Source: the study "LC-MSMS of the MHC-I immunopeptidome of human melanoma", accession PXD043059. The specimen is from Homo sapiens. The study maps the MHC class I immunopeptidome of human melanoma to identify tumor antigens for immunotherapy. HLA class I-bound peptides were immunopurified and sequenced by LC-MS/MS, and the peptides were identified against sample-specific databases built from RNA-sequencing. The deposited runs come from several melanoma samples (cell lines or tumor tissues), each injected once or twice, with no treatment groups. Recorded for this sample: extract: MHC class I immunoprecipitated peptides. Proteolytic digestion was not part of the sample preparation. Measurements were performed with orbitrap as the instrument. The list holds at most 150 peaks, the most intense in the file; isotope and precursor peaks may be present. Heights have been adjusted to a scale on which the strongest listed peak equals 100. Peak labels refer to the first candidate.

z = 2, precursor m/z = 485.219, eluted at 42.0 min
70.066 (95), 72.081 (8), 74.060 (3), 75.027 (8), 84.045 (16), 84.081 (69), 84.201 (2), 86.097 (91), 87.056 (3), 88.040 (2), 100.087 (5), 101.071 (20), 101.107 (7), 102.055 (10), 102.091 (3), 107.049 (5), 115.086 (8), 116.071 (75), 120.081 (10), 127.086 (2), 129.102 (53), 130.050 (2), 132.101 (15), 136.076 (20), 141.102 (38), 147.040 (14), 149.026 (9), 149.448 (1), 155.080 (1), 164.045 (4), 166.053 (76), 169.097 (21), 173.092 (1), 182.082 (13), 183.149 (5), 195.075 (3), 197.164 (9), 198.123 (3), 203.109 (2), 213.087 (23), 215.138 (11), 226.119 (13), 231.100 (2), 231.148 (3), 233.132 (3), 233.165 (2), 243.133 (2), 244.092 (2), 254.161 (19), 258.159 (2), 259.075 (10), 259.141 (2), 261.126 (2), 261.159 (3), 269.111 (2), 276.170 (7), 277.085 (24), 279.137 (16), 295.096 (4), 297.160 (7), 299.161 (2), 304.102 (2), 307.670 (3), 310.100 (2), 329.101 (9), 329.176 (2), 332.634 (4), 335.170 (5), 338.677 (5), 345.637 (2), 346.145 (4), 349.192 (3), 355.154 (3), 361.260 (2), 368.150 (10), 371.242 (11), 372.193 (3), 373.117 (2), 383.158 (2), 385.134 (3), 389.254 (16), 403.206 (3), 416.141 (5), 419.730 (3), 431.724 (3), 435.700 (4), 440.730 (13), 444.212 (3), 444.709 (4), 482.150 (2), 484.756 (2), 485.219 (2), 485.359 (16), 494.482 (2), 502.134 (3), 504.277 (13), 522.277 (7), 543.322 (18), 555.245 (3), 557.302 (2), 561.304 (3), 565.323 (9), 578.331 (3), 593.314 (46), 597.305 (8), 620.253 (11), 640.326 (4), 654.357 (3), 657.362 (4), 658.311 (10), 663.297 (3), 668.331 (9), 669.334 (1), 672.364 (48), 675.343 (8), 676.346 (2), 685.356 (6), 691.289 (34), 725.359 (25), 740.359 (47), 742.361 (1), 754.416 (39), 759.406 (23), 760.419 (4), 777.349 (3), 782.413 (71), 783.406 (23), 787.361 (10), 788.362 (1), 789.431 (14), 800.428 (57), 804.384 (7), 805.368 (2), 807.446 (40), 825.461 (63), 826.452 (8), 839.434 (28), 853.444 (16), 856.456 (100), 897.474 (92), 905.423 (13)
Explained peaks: y1 166.053 | y2 295.096 | b2 276.170 | b3 389.254 | b4 504.277 | b5 561.304 | b6 675.343 | b7 804.384 | y2-H2O 277.085 | b2-H2O 258.159 | b2-NH3 259.141 | b3-H2O 371.242 | b6-NH3 658.311 | b6-H2O^2 329.176 | b7-NH3 787.361 | a1 101.107 | a3 361.260 | prec^2 485.219 | immonium E-H2O 84.045 | immonium K-NH3 84.081 | immonium L/I 86.097 | immonium N 87.056 | immonium D 88.040 | immonium E 102.055 | immonium F 120.081 | b6 M+1 676.346 | b7-NH3 M+1 788.362
Candidate: KFLDGNEM(+15.99) (very high)
Molecular formula: C41H64N10O15S
Monoisotopic mass: 968.4273 Da
Matched intensity: 20%
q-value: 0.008
Protein: Chloride intracellular channel protein 4 (CLIC4, Q9Y696)
Residues: 177-184
Taxon: Homo sapiens
Measured neutral mass: 968.423 Da
Residues the ladder does not order: K1-F2